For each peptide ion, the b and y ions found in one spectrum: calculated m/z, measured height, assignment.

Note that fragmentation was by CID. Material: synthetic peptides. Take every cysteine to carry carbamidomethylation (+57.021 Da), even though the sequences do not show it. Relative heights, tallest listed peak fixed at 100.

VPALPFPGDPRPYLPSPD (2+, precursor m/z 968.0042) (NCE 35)
318.130	1	y3
381.250	4	b4
415.182	2	y4
478.302	1	b5
521.272	1	y9++
528.266	1	y5
574.317	1	b11++
607.296	1	y11++
622.843	1	b12++
625.371	7	b6
655.822	4	y12++
691.330	1	y6
704.375	1	b13++
722.424	1	b7
729.357	1	y13++
760.917	1	b14++
777.883	10	y14++
779.445	1	b8
788.383	1	y7
809.443	1	b15++
834.425	7	y15++
852.959	2	b16++
869.944	1	y16++
894.472	54	b9
901.485	1	b17++
918.470	3	y17++
944.484	1	y8
991.525	1	b10
1041.536	100	y9
1147.626	1	b11
1156.563	1	y10
1213.585	1	y11
1244.679	1	b12
1310.638	17	y12
1407.742	1	b13
1457.706	2	y13
1520.826	5	b14
1554.759	27	y14
1617.879	1	b15
1667.843	1	y15
1704.911	1	b16
1738.880	1	y16
1835.933	1	y17

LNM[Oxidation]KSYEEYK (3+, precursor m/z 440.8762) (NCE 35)
147.113	2	y1
155.592	1	y2++
220.113	1	y3++
228.134	8	b2
252.136	1	b4++
284.634	1	y4++
295.652	2	b5++
310.176	42	y2
366.166	4	y5++
375.170	4	b3
377.184	4	b6++
409.682	5	y6++
439.219	1	y3
441.705	1	b7++
473.729	5	y7++
503.265	4	b4
506.226	19	b8++
547.247	55	y8++
568.261	23	y4
587.758	6	b9++
590.297	2	b5
604.269	100	y9++
731.325	8	y5
753.360	2	b6
818.357	6	y6
882.403	1	b7
946.452	1	y7
1011.445	1	b8

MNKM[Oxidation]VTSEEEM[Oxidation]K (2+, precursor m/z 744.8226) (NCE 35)
294.148	8	y2
374.186	33	b3
423.191	26	y3
484.716	14	y8++
521.221	31	b4
552.233	57	y4
620.289	16	b5
622.281	13	y10++
681.276	98	y5
721.337	100	b6
768.308	24	y6
869.356	51	y7
937.412	17	b8
968.424	68	y8
1066.454	46	b9
1115.459	97	y9
1195.497	9	b10
1357.597	18	y11

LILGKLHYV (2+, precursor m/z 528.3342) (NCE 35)
227.175	39	b2
263.192	1	b5++
266.150	1	y4++
281.150	19	y2
319.734	1	b6++
330.197	1	y5++
340.259	8	b3
388.263	7	b7++
397.281	6	b4
415.250	78	y7++
418.208	7	y3
469.795	70	b8++
471.792	20	y8++
531.293	1	y4
638.460	3	b6
659.388	3	y5
716.409	38	y6
775.519	29	b7
829.493	100	y7
938.582	4	b8
942.577	2	y8

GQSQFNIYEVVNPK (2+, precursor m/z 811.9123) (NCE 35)
244.166	11	y2
273.119	2	b3
358.208	51	y3
401.178	3	b4
457.277	17	y4
481.271	1	y8++
538.293	1	y9++
548.246	11	b5
556.345	22	y5
662.289	5	b6
675.856	7	y11++
685.388	31	y6
719.372	36	y12++
775.373	24	b7
783.402	12	y13++
848.451	100	y7
938.437	8	b8
961.535	23	y8
1067.479	11	b9
1075.578	57	y9
1166.548	11	b10
1222.647	51	y10
1265.616	51	b11
1350.705	13	y11
1379.659	27	b12
1437.737	21	y12
1476.712	1	b13

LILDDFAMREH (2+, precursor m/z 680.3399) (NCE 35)
227.175	9	b2
285.119	2	y2
322.153	1	y5++
340.259	3	b3
395.687	3	y6++
441.220	17	y3
453.200	10	y7++
455.286	5	b4
510.714	12	y8++
538.284	1	b9++
567.256	100	y9++
570.313	9	b5
572.261	24	y4
602.805	2	b10++
623.798	17	y10++
643.298	28	y5
717.382	2	b6
788.419	4	b7
790.366	35	y6
905.393	29	y7
919.459	2	b8
1020.420	32	y8
1075.560	10	b9
1133.504	38	y9
1204.603	32	b10
1246.589	1	y10